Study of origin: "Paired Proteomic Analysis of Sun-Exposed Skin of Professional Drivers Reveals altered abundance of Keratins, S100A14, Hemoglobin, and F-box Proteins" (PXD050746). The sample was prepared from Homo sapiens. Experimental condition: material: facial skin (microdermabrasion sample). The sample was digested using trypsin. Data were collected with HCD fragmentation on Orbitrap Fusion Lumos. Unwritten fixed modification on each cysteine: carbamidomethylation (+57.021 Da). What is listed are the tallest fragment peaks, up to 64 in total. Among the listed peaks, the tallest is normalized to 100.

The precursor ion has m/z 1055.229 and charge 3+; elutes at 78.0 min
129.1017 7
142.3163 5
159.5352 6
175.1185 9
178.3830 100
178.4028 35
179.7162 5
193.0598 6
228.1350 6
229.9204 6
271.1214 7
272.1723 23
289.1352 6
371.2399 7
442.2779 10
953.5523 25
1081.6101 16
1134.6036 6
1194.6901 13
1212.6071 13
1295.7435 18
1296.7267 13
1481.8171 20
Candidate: CKPITGTINDLNQQVWTLQGQNLVAVPR
Chance of being right: 90%
Modifications: only the fixed ones; Molecular formula: C138H227N41O42S; Explained intensity: 44%; Bonds covered: 10 of 27; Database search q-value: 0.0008; Measured neutral mass: 3162.665 Da; Peptide ends: one end was not made by the enzyme; Order not shown by the fragments: C1-K2, P3-V15, G20-V24
Interpreted peaks:
* 175.12 = y1
* 228.14 = internal IN
* 271.12 = b2-H2O
* 272.17 = y2
* 289.14 = b2
* 371.24 = y3
* 442.28 = y4
* 953.55 = y9
* 1081.61 = y10
* 1194.69 = y11
* 1295.74 = y12
* 1481.82 = y13